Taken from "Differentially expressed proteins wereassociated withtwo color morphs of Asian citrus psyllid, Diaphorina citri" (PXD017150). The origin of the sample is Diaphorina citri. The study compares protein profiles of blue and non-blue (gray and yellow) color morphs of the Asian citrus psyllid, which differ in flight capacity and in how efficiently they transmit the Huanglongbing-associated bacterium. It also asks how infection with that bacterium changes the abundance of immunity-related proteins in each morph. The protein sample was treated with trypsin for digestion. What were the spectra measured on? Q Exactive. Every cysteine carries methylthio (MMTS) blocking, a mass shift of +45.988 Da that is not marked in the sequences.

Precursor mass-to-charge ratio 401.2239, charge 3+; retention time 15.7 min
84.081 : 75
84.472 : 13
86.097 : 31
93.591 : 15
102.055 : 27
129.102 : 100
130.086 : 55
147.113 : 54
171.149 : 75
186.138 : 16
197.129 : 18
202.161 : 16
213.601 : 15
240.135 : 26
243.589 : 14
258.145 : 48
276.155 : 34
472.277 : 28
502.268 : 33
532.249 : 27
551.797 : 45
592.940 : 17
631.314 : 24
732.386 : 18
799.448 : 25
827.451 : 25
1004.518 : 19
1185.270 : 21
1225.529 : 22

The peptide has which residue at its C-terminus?
Lysine (K).

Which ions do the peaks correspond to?
y(1) +K at 147.113 | y(2) +E at 276.155 | y(4) +PV at 472.277 | y(6) +PY at 732.386 | y(8)²⁺ +DR at 502.268 | y(9)²⁺ +V at 551.797 | b(7) at 827.451 | y(1)-H2O at 129.102 | y(1)-NH3 at 130.086 | y(2)-H2O at 258.145 | a(2) at 171.149 | a(7) at 799.448 | int(PV) at 197.129 | int(DRPY) at 532.249 | immonium K-NH3 at 84.081 | immonium E at 102.055

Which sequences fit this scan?
VVDRPYPVEK (0.99)

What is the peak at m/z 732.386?
Ion: y(6). m/z: 732.386. Corresponds to the last 6 residues (PYPVEK), charge 1+.